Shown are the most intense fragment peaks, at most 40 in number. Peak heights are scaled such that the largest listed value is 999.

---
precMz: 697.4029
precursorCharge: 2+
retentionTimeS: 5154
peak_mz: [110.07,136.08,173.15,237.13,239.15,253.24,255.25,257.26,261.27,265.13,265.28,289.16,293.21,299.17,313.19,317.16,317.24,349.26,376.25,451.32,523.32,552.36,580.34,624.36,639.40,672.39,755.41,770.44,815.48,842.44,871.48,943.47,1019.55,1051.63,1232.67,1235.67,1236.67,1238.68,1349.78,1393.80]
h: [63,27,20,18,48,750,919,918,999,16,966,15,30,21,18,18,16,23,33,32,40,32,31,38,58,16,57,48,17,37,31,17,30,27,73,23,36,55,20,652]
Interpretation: [TMTpro]-AFTMSTK[TMTpro]
Estimated confidence: 90%
Mods: a TMTpro tag on the N-terminus and a TMTpro tag on K7
Elemental formula: C50[13C]14H106N10[15N]4O17S
Calculated monoisotopic mass: 1392.7932 Da
Backbone bonds with an ion: 6 of 6
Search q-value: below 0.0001
Residues whose order the peaks leave open: none
Interpreted peaks: b1 (376.25), y1 (451.32), b2 (523.32), y2 (552.36), b3 (624.36), y3 (639.40), b4 (755.41), y4 (770.44), b5 (842.44), y5 (871.48), b6 (943.47), parent (1393.80)

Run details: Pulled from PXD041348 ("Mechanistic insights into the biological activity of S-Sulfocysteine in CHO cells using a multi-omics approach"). The sample under study is from Cricetulus griseus. Recorded for this sample: run type: fraction series; strain: CHO-K1 GS; material: cells; extract: tryptic peptides, high pH reversed-phase fraction; fraction: fraction 4. For digestion, trypsin was used. Mass spectrometer: timsTOF Pro.